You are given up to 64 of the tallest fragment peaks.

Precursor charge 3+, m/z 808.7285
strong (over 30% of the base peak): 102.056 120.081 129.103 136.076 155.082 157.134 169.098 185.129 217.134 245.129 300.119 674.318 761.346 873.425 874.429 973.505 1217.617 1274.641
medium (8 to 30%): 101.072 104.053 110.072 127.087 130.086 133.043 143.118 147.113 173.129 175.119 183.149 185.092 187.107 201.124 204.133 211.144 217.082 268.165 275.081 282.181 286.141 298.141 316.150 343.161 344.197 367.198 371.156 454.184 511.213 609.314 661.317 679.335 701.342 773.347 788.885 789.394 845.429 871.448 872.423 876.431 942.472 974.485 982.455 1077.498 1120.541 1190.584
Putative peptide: VSEYSLPSDATGPFVLSGYSGYK [almost certain]
Modified residues: none | Chemical formula: C111H162N24O37 | Calculated mass: 2423.1533 Da | Bond coverage: 11 of 22 | Measured neutral mass: 2423.164 Da
Explained peaks:
102.056: imm(E)
120.081: imm(F)
127.087: internal GP-CO
129.103: y1-H2O
130.086: y1-NH3
136.076: imm(Y)
147.113: y1
155.082: internal GP
169.098: b2-H2O
173.129: internal SL-CO
183.149: internal LP-CO
185.092: internal PS
187.107: b2
201.124: internal SL
211.144: internal LP
217.082: internal SE
217.134: internal PF-CO
245.129: internal PF
298.141: b3-H2O
300.119: internal PSD
316.150: b3
344.197: internal PFV
367.198: y3
371.156: internal PSDA
609.314: y11^2
661.317: b6-H2O
674.318: y6
679.335: b6
761.346: y7
873.425: y17^2
874.429: y8
973.505: y9
1217.617: y11
1274.641: y12

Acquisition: organism=Homo sapiens. Conditions of this sample: material: cell line; strain: IGROV1CP. The proteins underwent trypsin digestion. Fragmented using HCD.